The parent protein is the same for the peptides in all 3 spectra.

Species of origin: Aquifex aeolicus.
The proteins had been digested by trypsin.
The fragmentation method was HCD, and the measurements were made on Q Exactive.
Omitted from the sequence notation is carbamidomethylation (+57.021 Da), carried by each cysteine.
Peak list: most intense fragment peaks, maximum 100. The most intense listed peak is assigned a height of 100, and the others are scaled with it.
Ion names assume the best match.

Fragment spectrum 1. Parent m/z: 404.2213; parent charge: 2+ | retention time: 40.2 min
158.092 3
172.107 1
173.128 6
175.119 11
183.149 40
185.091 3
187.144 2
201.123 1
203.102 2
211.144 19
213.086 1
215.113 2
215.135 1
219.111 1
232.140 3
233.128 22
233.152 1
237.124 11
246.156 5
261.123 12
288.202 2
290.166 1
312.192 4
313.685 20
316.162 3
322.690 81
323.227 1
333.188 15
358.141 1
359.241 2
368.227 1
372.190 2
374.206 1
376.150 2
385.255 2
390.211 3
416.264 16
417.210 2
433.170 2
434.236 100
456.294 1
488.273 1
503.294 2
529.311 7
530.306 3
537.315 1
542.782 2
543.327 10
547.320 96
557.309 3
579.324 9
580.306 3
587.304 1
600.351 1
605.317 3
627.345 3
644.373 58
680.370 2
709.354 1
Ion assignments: [(434.236, "y4"), (547.320, "y5"), (322.690, "y6 2+"), (644.373, "y6"), (183.149, "int(PL-CO)"), (233.128, "a2"), (313.685, "y6-H2O 2+"), (211.144, "int(PL)"), (333.188, "y3"), (261.123, "b2"), (175.119, "y1"), (529.311, "y5-H2O"), (312.192, "int(PLT)"), (232.140, "y2"), (316.162, "y3-NH3"), (185.091, "int(TT-H2O)"), (627.345, "y6-NH3"), (158.092, "y1-NH3"), (203.102, "int(TT)"), (215.113, "y2-NH3"), (417.210, "y4-NH3"), (374.206, "b3")]
Top hit: YPLTTGR
ID confidence: 99%

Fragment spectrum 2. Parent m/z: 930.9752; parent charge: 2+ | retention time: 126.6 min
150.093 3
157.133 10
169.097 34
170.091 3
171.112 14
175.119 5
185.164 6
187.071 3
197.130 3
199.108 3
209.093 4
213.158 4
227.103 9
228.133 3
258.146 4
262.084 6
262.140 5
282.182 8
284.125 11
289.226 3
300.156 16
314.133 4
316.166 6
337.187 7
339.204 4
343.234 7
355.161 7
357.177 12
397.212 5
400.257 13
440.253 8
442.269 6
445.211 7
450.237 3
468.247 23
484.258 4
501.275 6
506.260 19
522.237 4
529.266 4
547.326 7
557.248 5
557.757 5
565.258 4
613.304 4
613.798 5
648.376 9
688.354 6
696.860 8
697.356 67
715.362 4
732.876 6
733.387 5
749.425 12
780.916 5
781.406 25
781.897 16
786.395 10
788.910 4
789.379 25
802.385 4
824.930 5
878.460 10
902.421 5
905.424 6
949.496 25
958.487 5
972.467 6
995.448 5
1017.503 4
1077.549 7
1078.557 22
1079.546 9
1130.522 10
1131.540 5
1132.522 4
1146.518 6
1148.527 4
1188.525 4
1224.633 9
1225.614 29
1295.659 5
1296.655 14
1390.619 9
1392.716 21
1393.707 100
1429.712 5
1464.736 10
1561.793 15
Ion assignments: [(1393.707, "y13"), (697.356, "y13 2+"), (169.097, "int(PA)"), (1225.614, "y11"), (781.406, "y15 2+"), (949.496, "y9"), (468.247, "b5"), (1078.557, "y10"), (300.156, "b3"), (1561.793, "y15"), (171.112, "b2"), (1296.655, "y12"), (400.257, "y4"), (749.425, "y7"), (284.125, "int(GEP)"), (878.460, "y8"), (1464.736, "y14"), (648.376, "y6"), (227.103, "int(EP)"), (440.253, "a5"), (343.234, "y3"), (547.326, "y5"), (445.211, "int(PAFE)"), (355.161, "int(GEPA)"), (337.187, "int(PAPA)"), (732.876, "y14 2+"), (688.354, "y13-H2O 2+"), (316.166, "int(PAF)"), (397.212, "b4"), (484.258, "int(PAPAF)"), (209.093, "int(EP-H2O)"), (613.304, "y11 2+"), (187.071, "int(GE)"), (450.237, "b5-H2O"), (197.130, "int(PV)"), (199.108, "int(EP-CO)")]
Top hit: LGEPAPAFEAQ[Deamidated]TTFGPVK
ID confidence: 99%

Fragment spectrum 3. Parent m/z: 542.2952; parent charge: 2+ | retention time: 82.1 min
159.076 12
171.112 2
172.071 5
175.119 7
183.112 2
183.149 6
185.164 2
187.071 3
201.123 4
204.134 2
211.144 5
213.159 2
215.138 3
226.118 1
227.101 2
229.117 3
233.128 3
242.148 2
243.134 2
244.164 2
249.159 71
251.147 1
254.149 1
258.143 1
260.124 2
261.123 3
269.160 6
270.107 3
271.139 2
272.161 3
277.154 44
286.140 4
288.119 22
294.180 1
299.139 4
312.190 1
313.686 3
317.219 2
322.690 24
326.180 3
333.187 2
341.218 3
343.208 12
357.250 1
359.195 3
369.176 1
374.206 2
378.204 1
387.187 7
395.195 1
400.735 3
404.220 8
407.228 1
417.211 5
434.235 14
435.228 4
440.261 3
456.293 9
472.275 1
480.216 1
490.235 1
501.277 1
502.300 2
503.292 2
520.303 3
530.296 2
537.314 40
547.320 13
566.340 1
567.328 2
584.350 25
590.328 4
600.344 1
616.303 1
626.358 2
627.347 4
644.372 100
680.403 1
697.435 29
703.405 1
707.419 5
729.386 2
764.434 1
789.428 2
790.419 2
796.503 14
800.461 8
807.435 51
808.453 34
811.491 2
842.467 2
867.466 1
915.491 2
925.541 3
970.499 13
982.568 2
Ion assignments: [(644.372, "y6"), (249.159, "a2"), (807.435, "y7"), (277.154, "b2"), (322.690, "y6 2+"), (434.235, "y4"), (970.499, "y8"), (547.320, "y5"), (159.076, "int(TG)"), (404.220, "y7 2+"), (175.119, "y1"), (183.149, "int(PL-CO)"), (417.211, "y4-NH3"), (211.144, "int(PL)"), (627.347, "y6-NH3"), (215.138, "int(LT)"), (313.686, "y6-H2O 2+"), (261.123, "int(YP)"), (233.128, "int(YP-CO)"), (626.358, "y6-H2O"), (333.187, "y3"), (530.296, "y5-NH3"), (260.124, "int(TTG)"), (374.206, "int(YPL)"), (789.428, "y7-H2O"), (294.180, "int(PLT-H2O)"), (312.190, "int(PLT)")]
Top hit: IYYPLTTGR
ID confidence: 99%

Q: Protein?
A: Peroxiredoxin (aq_858, O67024).

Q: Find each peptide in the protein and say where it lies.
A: LGEPAPAFEAQTTFGPVK (9-26), IYYPLTTGR (141-149), YPLTTGR (143-149).

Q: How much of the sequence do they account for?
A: Together they cover 27 out of 222 residues (12%).